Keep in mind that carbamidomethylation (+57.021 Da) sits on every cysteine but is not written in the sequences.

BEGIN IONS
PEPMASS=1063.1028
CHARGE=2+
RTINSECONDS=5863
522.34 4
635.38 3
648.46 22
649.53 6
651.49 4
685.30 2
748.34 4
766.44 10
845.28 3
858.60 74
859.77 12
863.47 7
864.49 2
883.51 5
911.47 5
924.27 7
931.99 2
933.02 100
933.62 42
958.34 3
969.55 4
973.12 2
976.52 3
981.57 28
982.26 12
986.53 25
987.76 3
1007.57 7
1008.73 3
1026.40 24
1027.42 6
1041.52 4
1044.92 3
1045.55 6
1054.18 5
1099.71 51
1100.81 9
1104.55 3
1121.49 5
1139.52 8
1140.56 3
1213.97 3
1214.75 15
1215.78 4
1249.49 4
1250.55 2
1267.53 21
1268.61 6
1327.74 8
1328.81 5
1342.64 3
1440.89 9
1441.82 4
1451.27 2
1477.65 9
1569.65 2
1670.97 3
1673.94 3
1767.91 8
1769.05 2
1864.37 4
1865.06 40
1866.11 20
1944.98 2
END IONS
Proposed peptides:
1. YPPPTELLDLQPLPVSALR[Label:13C(6)] [99%]
Theoretical neutral mass: 2124.1926 Da
Identified fragments:
| m/z | ion |
|---|---|
| 648.46 | y6 |
| 858.60 | y8 |
| 986.53 | y9 |
| 1099.71 | y10 |
| 1214.75 | y11 |
| 1327.74 | y12 |
| 1440.89 | y13 |
| 1670.97 | y15 |
| 1767.91 | y16 |
| 1865.06 | y17 |
| 933.02 | y17 2+ |
| 981.57 | y18 2+ |
| 685.30 | b6 |
| 911.47 | b8 |
| 1026.40 | b9 |
| 1139.52 | b10 |
| 1267.53 | b11 |
| 1477.65 | b13 |
| 1673.94 | b15 |
| 969.55 | y9-NH3 |
| 1121.49 | b10-H2O |
| 1249.49 | b11-H2O |
| 883.51 | a8 |
| 1054.18 | precursor-H2O 2+ |
| 649.53 | y6 M+1 |
| 859.77 | y8 M+1 |
| 1027.42 | b9 M+1 |
| 1100.81 | y10 M+1 |
| 1140.56 | b10 M+1 |
| 1215.78 | y11 M+1 |
| 1268.61 | b11 M+1 |
| 1328.81 | y12 M+1 |
| 1441.82 | y13 M+1 |
| 1769.05 | y16 M+1 |
| 1866.11 | y17 M+1 |

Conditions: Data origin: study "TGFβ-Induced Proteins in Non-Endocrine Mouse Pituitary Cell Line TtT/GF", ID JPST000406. Organism: Mus musculus. Recorded for this sample: strain: TtT/GF; material: cultured cells; silac mix: vehicle (light) and SB431542 TGFβ receptor I inhibitor (heavy); fraction: fraction 3. Proteolysis: trypsin. The measurements were made on LTQ Orbitrap. The fragment scans are low resolution (about ±0.5 m/z).